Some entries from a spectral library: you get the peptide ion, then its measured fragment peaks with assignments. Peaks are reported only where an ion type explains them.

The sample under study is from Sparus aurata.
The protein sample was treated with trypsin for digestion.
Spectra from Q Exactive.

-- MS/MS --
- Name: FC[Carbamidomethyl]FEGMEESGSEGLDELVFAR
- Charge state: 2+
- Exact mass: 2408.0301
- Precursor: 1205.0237
175.119 <201> [y1]
246.156 <228> [y2]
277.118 <168> [int(FE)]
280.111 <181> [a2]
308.106 <712> [b2]
334.140 <197> [int(FEG)]
346.121 <89> [int(EES)]
393.224 <642> [y3]
437.150 <192> [int(C[Carbamidomethyl]FE)]
455.173 <196> [b3]
492.292 <296> [y4]
494.170 <76> [int(C[Carbamidomethyl]FEG)]
584.217 <88> [b4]
605.377 <186> [y5]
734.418 <449> [y6]
849.448 <283> [y7]
962.529 <78> [y8]
1019.551 <552> [y9]
1130.584 <76> [y10-H2O]
1148.596 <261> [y10]
1235.624 <217> [y11]
1292.648 <598> [y12]
1379.680 <1000> [y13]
1490.711 <136> [y14-H2O]
1491.725 <161> [y14-H2O iso1]
1508.723 <591> [y14]
1619.752 <163> [y15-H2O]
1620.760 <178> [y15-H2O iso1]
1637.763 <543> [y15]
1768.802 <192> [y16]
1825.823 <503> [y17]
1954.871 <142> [y18]
ID confidence: confident